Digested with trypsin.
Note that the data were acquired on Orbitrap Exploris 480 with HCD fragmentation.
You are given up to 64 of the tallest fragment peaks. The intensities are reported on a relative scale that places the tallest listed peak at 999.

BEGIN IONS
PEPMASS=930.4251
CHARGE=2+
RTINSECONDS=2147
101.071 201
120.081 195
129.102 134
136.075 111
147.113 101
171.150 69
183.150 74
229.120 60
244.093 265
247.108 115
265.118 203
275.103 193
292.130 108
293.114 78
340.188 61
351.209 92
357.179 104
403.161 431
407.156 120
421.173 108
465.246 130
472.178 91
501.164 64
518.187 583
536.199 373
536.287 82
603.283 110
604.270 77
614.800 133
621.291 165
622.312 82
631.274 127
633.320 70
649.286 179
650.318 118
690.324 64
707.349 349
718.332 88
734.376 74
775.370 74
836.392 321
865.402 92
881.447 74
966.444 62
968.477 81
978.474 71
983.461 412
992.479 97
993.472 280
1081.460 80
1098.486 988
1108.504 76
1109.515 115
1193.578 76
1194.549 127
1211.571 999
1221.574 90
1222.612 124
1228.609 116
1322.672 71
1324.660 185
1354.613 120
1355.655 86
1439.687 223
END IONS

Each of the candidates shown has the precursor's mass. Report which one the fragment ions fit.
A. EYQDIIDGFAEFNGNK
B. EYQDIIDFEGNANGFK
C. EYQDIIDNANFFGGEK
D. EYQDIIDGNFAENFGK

Candidate B: EYQDIIDFEGNANGFK.

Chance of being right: 0.99
Marked peaks: imm(Q) = 101.071, imm(F) = 120.081, y1-H2O = 129.102, imm(Y) = 136.075, y1 = 147.113, internal-DI = 229.120, internal-QD = 244.093, a2 = 265.118, b2-H2O = 275.103, internal-YQ = 292.130, b2 = 293.114, y3 = 351.209, internal-QDI = 357.179, b3-H2O = 403.161, internal-YQD = 407.156, b3 = 421.173, y4 = 465.246, b4-H2O = 518.187, b4 = 536.199, y5 = 536.287, a5 = 621.291, b5-H2O = 631.274, b5 = 649.286, y7-NH3 = 690.324, y7 = 707.349, y14-H2O²⁺ = 775.370, y8 = 836.392, y9-NH3 = 966.444, y9 = 983.461, y10-NH3 = 1081.460, y10 = 1098.486, y11-NH3 = 1194.549, y11 = 1211.571, y12 = 1324.660, y13 = 1439.687